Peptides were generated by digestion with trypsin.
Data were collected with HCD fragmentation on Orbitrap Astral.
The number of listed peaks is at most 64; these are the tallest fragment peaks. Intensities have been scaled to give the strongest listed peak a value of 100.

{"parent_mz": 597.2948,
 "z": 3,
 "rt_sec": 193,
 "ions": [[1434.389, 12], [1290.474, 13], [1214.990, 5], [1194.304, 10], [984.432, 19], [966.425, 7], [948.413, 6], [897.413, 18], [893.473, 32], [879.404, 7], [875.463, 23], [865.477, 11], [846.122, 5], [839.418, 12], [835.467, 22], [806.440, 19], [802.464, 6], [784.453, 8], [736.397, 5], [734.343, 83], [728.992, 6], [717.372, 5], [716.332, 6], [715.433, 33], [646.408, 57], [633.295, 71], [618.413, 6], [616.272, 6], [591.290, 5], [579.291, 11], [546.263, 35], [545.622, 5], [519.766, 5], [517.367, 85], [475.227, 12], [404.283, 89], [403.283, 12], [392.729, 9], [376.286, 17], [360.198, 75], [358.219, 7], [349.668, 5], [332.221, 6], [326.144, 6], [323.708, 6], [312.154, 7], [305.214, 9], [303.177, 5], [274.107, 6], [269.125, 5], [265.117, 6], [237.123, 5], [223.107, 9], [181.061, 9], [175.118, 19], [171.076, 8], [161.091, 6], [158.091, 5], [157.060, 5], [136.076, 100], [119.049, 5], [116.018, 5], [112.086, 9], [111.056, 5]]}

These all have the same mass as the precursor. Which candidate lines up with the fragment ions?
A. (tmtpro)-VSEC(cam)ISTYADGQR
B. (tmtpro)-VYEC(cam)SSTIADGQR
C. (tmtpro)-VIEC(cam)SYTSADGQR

C: (tmtpro)-VIEC(cam)SYTSADGQR.

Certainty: 99%
Fragment assignments: 112.086 = Imm-R-NH3; 136.076 = Imm-Y; 158.091 = y1-NH3+; 175.118 = y1+; 237.123 = int(YT-CO); 265.117 = int(YT); 303.177 = y2+; 305.214 = intact tag; 360.198 = y3+; 376.286 = a1+; 404.283 = b1+; 475.227 = y4+; 517.367 = b2+; 546.263 = y5+; 591.290 = p-H2O+++; 616.272 = y6-NH3+; 618.413 = a3+; 633.295 = y6+; 646.408 = b3+; 716.332 = y7-H2O+; 734.343 = y7+; 806.440 = b4+; 865.477 = a5+; 875.463 = b5-H2O+; 879.404 = y8-H2O+; 893.473 = b5+; 897.413 = y8+; 966.425 = y9-H2O+; 984.432 = y9+